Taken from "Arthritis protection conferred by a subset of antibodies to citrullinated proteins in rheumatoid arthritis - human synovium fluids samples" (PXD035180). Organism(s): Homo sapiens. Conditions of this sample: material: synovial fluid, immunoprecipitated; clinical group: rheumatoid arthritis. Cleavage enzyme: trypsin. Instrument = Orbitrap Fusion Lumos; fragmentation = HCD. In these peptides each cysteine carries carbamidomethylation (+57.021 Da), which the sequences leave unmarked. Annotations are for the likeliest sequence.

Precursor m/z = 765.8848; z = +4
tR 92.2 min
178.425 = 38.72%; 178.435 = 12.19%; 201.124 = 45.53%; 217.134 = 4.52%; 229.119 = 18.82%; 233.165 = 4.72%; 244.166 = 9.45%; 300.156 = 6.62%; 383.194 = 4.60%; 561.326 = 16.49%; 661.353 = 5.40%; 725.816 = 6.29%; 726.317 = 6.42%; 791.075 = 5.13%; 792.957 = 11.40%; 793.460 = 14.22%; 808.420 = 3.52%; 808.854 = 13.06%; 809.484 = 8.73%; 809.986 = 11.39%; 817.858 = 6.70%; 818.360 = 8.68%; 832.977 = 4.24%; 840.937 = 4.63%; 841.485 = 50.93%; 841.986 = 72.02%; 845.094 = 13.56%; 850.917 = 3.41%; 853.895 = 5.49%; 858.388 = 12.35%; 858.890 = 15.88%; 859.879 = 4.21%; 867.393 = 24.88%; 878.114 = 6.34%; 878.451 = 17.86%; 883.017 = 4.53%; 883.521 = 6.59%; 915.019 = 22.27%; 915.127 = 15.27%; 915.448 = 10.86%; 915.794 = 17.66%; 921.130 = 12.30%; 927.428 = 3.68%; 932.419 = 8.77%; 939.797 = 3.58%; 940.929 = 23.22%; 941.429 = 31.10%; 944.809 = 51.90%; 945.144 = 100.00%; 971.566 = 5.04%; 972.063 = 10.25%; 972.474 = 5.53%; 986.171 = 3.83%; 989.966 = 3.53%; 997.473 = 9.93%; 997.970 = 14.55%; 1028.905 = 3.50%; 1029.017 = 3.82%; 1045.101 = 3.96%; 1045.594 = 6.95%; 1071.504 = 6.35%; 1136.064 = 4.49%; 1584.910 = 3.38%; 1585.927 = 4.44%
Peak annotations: no assignments
Top hit: no peptide assigned